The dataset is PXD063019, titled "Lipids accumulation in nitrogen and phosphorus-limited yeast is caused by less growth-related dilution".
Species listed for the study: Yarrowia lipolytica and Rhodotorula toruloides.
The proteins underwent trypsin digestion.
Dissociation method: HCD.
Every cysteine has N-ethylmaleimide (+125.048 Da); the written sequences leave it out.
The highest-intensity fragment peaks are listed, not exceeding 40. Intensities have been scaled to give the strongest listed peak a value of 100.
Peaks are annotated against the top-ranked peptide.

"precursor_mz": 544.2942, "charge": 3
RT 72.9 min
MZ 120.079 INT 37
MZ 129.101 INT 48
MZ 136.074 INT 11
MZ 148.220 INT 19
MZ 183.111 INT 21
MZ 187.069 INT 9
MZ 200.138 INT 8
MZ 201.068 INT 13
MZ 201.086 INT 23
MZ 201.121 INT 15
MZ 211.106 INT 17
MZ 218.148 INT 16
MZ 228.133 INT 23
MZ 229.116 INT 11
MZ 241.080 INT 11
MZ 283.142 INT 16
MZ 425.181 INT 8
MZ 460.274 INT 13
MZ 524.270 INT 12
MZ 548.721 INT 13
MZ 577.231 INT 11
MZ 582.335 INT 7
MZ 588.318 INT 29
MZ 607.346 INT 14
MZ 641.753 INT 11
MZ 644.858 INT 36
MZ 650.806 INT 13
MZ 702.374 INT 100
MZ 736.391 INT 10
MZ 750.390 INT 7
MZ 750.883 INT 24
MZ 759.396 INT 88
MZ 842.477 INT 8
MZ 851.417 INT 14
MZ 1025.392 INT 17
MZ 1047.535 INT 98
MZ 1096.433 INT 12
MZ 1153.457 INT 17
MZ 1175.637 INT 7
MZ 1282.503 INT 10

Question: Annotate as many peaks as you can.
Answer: 218.148: y2 +AK; 460.274: y4 +LE; 607.346: y5 +F; 736.391: y6 +E; 851.417: y7 +D; 1047.535: y9 +PV; 524.270: y9^2+; 1175.637: y10 +K; 588.318: y10^2+; 644.858: y11^2+ +L; 702.374: y12^2+ +N[+0.9840]; 759.396: y13^2+ +N; 228.133: b2 +LN; 129.101: y1-H2O; 201.121: y2-NH3; 750.390: y13-H2O^2+; 750.883: y13-NH3^2+; 211.106: b2-NH3; 200.138: a2; 201.086: EA internal; 229.116: N[+0.9840]L internal; 120.079: immonium F

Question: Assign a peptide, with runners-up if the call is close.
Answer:
1) LNN[+0.9840]LKPVDEFLEAK (prob. 98%)

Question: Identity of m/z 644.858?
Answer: m/z 644.858 is assigned as y11^2+, that is, the last 11 residues (LKPVDEFLEAK), charge 2+.

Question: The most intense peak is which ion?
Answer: You are looking at y12^2+ at m/z 702.374, which corresponds to the last 12 residues (NLKPVDEFLEAK), charge 2+.